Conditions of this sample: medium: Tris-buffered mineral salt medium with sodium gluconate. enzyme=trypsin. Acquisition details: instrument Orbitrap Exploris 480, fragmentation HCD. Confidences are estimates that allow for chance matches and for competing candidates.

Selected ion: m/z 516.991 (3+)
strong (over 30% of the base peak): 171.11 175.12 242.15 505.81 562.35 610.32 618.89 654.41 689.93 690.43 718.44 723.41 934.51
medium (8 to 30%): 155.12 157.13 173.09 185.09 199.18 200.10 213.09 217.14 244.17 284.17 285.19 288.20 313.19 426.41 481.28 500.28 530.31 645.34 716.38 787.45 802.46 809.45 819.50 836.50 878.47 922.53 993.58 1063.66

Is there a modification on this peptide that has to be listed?
No.

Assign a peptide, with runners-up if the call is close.
LGAALLALGLRPLDR
Confidence in the match: 99%

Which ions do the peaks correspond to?
171.11 b2
175.12 y1
200.10 internal-GAA
242.15 b3
285.19 a4
313.19 b4
500.28 y4
505.81 y9 2+
562.35 y10 2+
618.89 y11 2+
654.41 y12 2+
689.93 y13 2+
690.43 y13 2+ 13C
718.44 y14 2+
809.45 y7-NH3
993.58 y9-NH3

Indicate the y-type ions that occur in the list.
y1, y4, y9, y10, y11, y12, y13 and y14.